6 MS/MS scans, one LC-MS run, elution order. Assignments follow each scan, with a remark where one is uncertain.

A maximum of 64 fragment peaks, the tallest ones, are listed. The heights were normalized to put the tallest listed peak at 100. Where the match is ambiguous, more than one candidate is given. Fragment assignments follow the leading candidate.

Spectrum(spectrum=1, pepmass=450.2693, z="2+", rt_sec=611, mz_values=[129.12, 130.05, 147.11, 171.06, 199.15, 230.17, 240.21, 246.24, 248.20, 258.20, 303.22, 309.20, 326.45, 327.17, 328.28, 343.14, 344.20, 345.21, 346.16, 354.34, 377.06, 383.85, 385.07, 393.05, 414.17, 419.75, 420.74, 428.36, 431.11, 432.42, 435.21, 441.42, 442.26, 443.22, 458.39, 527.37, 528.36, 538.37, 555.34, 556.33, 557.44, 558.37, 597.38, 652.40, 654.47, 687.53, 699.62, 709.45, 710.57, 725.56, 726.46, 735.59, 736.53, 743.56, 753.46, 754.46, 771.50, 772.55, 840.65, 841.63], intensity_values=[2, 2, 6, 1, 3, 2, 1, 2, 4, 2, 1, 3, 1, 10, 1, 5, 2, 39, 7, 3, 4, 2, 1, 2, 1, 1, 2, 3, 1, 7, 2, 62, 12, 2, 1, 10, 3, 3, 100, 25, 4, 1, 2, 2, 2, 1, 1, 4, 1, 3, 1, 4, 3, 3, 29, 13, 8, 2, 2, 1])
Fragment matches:
  147.11 y1
  248.20 y2
  345.21 y3
  743.56 y7
  343.14 b3
  555.34 b5
  652.40 b6
  753.46 b7
  230.17 y2-H2O
  327.17 y3-H2O
  538.37 b5-NH3
  527.37 a5
  441.42 parent-H2O²⁺
  556.33 b5 13C
  754.46 b7 13C
Proposed sequence: RGEVLPTK (confidence 99%)

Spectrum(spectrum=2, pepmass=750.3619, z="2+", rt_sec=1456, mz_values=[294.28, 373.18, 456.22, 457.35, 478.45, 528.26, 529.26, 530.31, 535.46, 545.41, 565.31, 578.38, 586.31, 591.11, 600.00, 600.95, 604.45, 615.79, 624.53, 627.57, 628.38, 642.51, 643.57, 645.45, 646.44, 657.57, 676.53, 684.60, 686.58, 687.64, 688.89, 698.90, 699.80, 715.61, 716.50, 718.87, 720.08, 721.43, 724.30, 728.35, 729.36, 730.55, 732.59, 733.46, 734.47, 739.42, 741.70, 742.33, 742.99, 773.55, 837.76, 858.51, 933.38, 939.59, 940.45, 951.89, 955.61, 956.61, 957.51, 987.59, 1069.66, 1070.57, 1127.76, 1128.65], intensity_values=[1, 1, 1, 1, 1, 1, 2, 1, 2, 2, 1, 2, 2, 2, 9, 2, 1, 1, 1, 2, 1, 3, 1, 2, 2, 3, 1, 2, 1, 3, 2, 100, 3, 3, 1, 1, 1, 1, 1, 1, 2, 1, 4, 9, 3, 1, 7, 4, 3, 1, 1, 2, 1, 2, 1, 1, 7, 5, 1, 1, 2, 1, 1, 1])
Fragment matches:
  529.26 y4
  642.51 y5
  955.61 y8
  1069.66 y9
  600.00 y10²⁺
  657.57 y11²⁺
  729.36 b6
  643.57 y5 13C
  730.55 b6 13C
  956.61 y8 13C
  1070.57 y9 13C
Proposed sequence: WDQ[Deamidated]NPSELRPEK (confidence 80%); WDQN[Deamidated]PSELRPEK (confidence 15%)
The site of the modification is ambiguous.

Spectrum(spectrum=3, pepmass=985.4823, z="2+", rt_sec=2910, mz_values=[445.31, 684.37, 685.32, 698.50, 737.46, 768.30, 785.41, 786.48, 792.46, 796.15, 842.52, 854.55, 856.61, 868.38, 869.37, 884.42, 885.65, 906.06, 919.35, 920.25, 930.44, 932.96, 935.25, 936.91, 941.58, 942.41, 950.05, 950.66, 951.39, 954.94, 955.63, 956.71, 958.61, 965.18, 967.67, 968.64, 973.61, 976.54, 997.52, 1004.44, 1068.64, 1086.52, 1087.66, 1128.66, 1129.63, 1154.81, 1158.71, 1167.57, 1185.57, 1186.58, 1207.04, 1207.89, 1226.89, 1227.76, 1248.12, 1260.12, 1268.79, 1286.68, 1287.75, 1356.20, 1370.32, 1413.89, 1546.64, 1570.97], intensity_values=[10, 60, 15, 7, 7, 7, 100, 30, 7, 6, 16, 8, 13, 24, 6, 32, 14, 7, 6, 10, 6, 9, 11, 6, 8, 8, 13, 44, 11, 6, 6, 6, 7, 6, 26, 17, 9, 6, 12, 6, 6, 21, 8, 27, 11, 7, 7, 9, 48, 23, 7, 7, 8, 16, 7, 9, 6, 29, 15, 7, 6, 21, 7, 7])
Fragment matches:
  684.37 y5
  785.41 y6
  884.42 y7
  997.52 y8
  1128.66 y9
  1227.76 y10
  1413.89 y12
  950.05 y17²⁺
  842.52 b9
  973.61 b10
  1086.52 b11
  1185.57 b12
  1286.68 b13
  1546.64 b15
  768.30 y6-NH3
  955.63 b10-H2O
  1068.64 b11-H2O
  1167.57 b12-H2O
  1268.79 b13-H2O
  976.54 parent-H2O²⁺
  685.32 y5 13C
  786.48 y6 13C
  1087.66 b11 13C
  1129.63 y9 13C
  1186.58 b12 13C
  1287.75 b13 13C
Proposed sequence: AEEAGVDAVMLVTPYYNK (confidence 99%)

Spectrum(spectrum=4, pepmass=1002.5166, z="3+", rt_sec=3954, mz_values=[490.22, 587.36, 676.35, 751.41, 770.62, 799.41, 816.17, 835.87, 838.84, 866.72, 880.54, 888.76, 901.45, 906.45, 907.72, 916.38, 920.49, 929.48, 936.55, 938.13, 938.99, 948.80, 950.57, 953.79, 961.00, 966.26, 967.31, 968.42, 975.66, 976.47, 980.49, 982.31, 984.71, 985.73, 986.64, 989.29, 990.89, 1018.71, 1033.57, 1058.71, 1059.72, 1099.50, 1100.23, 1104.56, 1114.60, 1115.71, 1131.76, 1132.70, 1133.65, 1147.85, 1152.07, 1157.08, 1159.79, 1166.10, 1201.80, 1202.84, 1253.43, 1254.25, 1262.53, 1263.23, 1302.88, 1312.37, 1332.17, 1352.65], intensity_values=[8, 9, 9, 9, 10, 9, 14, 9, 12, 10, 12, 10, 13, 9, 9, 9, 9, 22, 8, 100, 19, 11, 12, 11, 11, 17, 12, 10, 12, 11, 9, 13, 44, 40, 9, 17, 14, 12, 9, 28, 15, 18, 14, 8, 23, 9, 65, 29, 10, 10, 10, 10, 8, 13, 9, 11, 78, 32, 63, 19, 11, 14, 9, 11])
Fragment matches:
  490.22 y5
  676.35 y6
  1058.71 y10
  816.17 y16²⁺
  938.13 y18²⁺
  1099.50 y21²⁺
  1262.53 y24²⁺
  1018.71 b10
  1131.76 b11
  1114.60 b11-NH3
  1059.72 y10 13C
  1115.71 b11-NH3 13C
  1132.70 b11 13C
Proposed sequence: GVLNVPNNPIIPFIEGDGTGPDIWNAASK (confidence 90%)

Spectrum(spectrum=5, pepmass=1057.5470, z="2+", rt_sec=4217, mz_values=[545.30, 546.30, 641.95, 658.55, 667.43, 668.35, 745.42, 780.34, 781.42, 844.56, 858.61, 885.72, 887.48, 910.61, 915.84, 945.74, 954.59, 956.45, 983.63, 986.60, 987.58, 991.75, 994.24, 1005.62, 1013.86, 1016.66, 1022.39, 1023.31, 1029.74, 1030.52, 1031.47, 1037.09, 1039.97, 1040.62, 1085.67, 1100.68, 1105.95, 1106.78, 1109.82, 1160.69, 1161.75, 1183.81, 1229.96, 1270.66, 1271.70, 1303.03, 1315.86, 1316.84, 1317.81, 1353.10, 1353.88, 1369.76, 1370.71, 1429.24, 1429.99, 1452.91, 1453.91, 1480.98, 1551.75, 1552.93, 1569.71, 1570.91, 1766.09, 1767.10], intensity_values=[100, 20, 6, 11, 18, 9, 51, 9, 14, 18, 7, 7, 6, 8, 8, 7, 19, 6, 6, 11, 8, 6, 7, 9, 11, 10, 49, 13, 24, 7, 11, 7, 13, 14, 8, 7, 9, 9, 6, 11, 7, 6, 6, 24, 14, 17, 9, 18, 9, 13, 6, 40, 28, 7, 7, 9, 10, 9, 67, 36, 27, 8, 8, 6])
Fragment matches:
  545.30 y5
  658.55 y6
  745.42 y7
  844.56 y8
  1029.74 y10
  1160.69 y11
  1022.39 y19²⁺
  954.59 b9
  1085.67 b10
  1270.66 b12
  1369.76 b13
  1569.71 b15
  1766.09 b17
  1551.75 b15-H2O
  546.30 y5 13C
  1161.75 y11 13C
  1271.70 b12 13C
  1370.71 b13 13C
  1552.93 b15-H2O 13C
  1570.91 b15 13C
  1767.10 b17 13C
Proposed sequence: ADPTIVEEVMNAVSIPVMAK (confidence 90%)

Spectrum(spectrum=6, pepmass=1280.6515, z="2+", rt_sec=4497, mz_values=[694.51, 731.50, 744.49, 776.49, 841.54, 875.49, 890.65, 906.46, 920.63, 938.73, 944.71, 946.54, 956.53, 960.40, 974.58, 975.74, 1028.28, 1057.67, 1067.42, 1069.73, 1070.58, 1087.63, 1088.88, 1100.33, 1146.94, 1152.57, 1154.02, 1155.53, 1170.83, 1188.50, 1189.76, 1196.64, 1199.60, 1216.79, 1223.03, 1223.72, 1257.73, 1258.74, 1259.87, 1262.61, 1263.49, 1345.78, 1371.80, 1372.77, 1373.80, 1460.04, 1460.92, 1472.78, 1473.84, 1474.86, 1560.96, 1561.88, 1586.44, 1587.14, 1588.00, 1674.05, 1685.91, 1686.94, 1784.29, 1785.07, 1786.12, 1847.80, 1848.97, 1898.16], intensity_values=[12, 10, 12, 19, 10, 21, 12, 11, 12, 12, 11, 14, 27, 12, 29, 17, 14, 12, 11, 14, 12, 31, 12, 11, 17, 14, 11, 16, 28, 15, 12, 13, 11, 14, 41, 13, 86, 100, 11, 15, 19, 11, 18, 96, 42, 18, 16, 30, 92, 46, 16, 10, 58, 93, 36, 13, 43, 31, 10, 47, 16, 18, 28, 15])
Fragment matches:
  744.49 y6
  946.54 y8
  1257.73 y11
  1372.77 y12
  1473.84 y13
  1587.14 y14
  1685.91 y15
  1785.07 y16
  1898.16 y17
  776.49 b7
  974.58 b9
  1087.63 b10
  956.53 b9-H2O
  1069.73 b10-H2O
  1170.83 b11-H2O
  875.49 y7 or b8
  975.74 b9 13C
  1070.58 b10-H2O 13C
  1373.80 y12 13C
  1474.86 y13 13C
  1588.00 y14 13C
  1686.94 y15 13C
  1786.12 y16 13C
Proposed sequence: YSPDSIIVVLTN[Deamidated]PVDAMTYAVYK (confidence 95%)

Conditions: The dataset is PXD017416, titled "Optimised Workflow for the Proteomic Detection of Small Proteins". Taxonomy: Bacillus subtilis subsp. subtilis str. 168. Conditions of this sample: strain: 168 trp+; material: cells (intracellular proteins); extract: Lys-C digest; method: LTQ Orbitrap Elite, CID. MS2 fragmentation method: CID. Fragment m/z values are accurate only to about 0.5.